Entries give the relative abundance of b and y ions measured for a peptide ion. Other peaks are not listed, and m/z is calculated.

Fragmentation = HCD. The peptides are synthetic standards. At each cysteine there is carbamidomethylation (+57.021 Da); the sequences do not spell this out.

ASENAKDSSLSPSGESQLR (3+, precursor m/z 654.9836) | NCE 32
437.225 / 100 y8(2+), 873.442 / 77 y8, 776.390 / 47 y7, 689.358 / 36 y6, 480.741 / 18 y9(2+)
960.474 / 15 y9, 503.294 / 14 y4, 890.385 / 14 b9, 1090.501 / 8 b11, 1003.469 / 7 b10
473.199 / 6 b5, 632.336 / 6 y5, 803.353 / 6 b8, 159.076 / 4 b2, 175.119 / 4 y1
402.162 / 4 b4, 545.754 / 4 b11(2+), 288.203 / 3 y2, 601.294 / 3 b6, 716.321 / 3 b7
388.698 / 2 y7(2+), 416.262 / 2 y3, 745.876 / 2 y14(2+), 838.416 / 2 y16(2+), 445.696 / 1 b9(2+)
502.238 / 1 b10(2+), 594.281 / 1 b12(2+), 781.394 / 1 y15(2+)

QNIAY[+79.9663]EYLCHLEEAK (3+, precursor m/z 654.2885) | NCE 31
803.336 / 100 y12(2+), 767.818 / 63 y11(2+), 886.409 / 45 y7, 218.150 / 39 y2, 726.378 / 36 y6
147.113 / 32 y1, 859.878 / 28 y13(2+), 646.303 / 25 y10(2+), 999.493 / 25 y8, 243.109 / 23 b2
581.782 / 23 y9(2+), 476.235 / 17 y4, 589.319 / 17 y5, 1162.556 / 16 y9, 443.708 / 15 y7(2+)
500.250 / 12 y8(2+), 347.193 / 10 y3, 1291.599 / 3 y10

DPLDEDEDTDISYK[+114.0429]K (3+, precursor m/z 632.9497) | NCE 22
639.346 / 100 y4, 1145.412 / 57 b10, 786.339 / 28 y12(2+), 552.314 / 26 y3, 929.337 / 24 b8
752.430 / 22 y5, 842.881 / 18 y13(2+), 867.457 / 16 y6, 376.719 / 13 y5(2+), 814.310 / 12 b7
570.241 / 9 b5, 326.171 / 8 b3, 389.251 / 8 y2, 484.756 / 8 y7(2+), 1030.385 / 8 b9
213.087 / 7 b2, 441.198 / 7 b4, 685.268 / 7 b6, 728.826 / 7 y11(2+), 320.177 / 6 y4(2+)
664.304 / 5 y10(2+), 147.113 / 4 y1, 434.232 / 4 y6(2+), 968.505 / 3 y7, 1258.496 / 3 b11
542.269 / 2 y8(2+), 606.791 / 2 y9(2+), 1083.532 / 2 y8, 875.868 / 1 b14(2+), 1345.528 / 1 b12

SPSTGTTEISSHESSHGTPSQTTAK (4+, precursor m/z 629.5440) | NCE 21
777.695 / 100 y23(3+), 715.001 / 62 y21(3+), 595.263 / 57 b18(3+), 185.092 / 43 b2, 732.389 / 33 y7
748.684 / 29 y22(3+), 366.698 / 14 y7(2+), 821.377 / 14 y16(2+), 373.172 / 10 b4, 585.615 / 10 y17(3+)
662.312 / 10 y19(3+), 761.331 / 10 b8, 892.390 / 10 b18(2+), 272.124 / 5 b3, 547.920 / 5 y16(3+)
695.994 / 5 y20(3+), 813.356 / 5 b16(2+)

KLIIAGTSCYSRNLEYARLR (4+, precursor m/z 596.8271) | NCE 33
677.346 / 100 y17(3+), 639.651 / 79 y16(3+), 715.041 / 75 y18(3+), 958.973 / 36 y16(2+), 615.972 / 31 y15(3+)
752.735 / 29 y19(3+), 923.455 / 18 y15(2+), 175.119 / 17 y1, 1015.515 / 13 y17(2+), 242.186 / 12 b2
355.270 / 10 b3, 339.706 / 7 y5(2+), 844.420 / 6 y13(2+), 800.904 / 5 y12(2+), 894.944 / 5 y14(2+)
468.354 / 4 b4, 720.889 / 4 y11(2+), 288.203 / 2 y2, 534.272 / 2 y12(3+), 563.283 / 2 y13(3+)

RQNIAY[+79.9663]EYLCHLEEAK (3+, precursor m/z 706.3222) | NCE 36
955.403 / 100 b7, 583.331 / 96 b5, 147.113 / 93 y1, 218.150 / 77 y2, 886.409 / 58 y7
1118.467 / 50 b8, 512.294 / 41 b4, 726.378 / 41 y6, 476.235 / 38 y4, 589.319 / 37 y5
1231.551 / 36 b9, 399.210 / 35 b3, 764.824 / 34 b11(2+), 826.361 / 33 b6, 1391.581 / 32 b10
950.408 / 29 b14(2+), 885.887 / 25 b13(2+), 999.493 / 19 y8, 443.708 / 12 y7(2+), 1162.556 / 11 y9
821.366 / 10 b12(2+), 285.167 / 8 b2, 347.193 / 8 y3, 363.693 / 8 y6(2+), 413.684 / 8 b6(2+)

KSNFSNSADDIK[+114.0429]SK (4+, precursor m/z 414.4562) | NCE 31
476.283 / 100 y3, 819.421 / 64 y6, 234.145 / 61 y2, 330.177 / 56 b3, 147.113 / 36 y1
589.367 / 33 y4, 704.394 / 30 y5, 546.270 / 19 y9(2+), 564.278 / 18 b5, 890.458 / 15 y7
216.134 / 14 b2, 678.321 / 11 b6, 765.353 / 7 b7, 977.490 / 5 y8, 410.214 / 4 y6(2+)

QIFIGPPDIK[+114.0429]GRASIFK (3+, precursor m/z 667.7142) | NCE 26
750.420 / 100 y13(2+), 880.496 / 60 y15(2+), 721.909 / 48 y12(2+), 806.962 / 28 y14(2+), 389.218 / 15 b3
242.150 / 11 b2, 673.383 / 5 y11(2+), 567.343 / 4 y9(2+), 147.113 / 3 y1, 294.181 / 3 y2
502.302 / 3 b4, 361.221 / 2 y6(2+), 559.324 / 2 b5, 656.377 / 2 b6, 778.457 / 2 y7
937.038 / 1 y16(2+), 1020.595 / 1 y8, 1345.759 / 1 y11

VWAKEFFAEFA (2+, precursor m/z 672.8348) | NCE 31
237.123 / 100 y2, 1108.546 / 54 b9, 286.155 / 27 b2, 979.504 / 21 b8, 1059.515 / 18 y9
908.466 / 17 b7, 357.192 / 10 b3, 614.330 / 10 b5, 761.398 / 9 b6, 554.777 / 6 b9(2+)
988.477 / 6 y8